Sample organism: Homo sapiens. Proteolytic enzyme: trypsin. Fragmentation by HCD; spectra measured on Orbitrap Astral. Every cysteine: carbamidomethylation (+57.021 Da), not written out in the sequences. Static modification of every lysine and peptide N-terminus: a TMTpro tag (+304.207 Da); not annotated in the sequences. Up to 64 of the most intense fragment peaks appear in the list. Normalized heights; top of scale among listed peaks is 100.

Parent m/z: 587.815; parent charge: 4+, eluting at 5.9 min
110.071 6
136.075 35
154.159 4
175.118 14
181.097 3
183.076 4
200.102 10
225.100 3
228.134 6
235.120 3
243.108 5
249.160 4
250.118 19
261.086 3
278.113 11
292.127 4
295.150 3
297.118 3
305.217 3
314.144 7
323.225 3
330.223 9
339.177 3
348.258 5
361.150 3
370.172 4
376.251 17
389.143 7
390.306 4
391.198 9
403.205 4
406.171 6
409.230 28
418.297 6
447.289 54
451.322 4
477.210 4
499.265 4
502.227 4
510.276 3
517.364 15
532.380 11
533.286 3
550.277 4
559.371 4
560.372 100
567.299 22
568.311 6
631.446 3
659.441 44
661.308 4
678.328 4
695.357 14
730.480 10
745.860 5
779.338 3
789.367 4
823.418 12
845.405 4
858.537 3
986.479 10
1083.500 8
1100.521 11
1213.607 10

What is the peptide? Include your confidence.
  AALVAQNYINYQQGTPHR - 99%

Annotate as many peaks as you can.
110.071 is imm. H, 136.075 is imm. Y, 175.118 is y1, 200.102 is int(AQ), 228.134 is int(IN), 235.120 is int(PH), 243.108 is int(QN), 250.118 is int(NY-CO), 278.113 is int(NY), 292.127 is int(YQ), 295.150 is y2-NH3, 314.144 is int(AQN), 339.177 is y6-H2O++, 348.258 is a1, 376.251 is b1, 391.198 is int(NYI), 403.205 is y7-H2O++, 406.171 is int(QNY), 409.230 is y3, 447.289 is b2, 477.210 is int(AQNY), 510.276 is y4, 532.380 is a3, 550.277 is y5-NH3, 560.372 is b3, 567.299 is y5, 631.446 is a4, 659.441 is b4, 678.328 is y6-NH3, 695.357 is y6, 730.480 is b5, 745.860 is y12++, 823.418 is y7, 845.405 is y14++, 858.537 is b6, 986.479 is y8, 1083.500 is y9-NH3, 1100.521 is y9, 1213.607 is y10

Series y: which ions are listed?
y1, y3, y4, y5, y6, y7, y8, y9, y10, y12 and y14.

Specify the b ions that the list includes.
b1, b2, b3, b4, b5 and b6.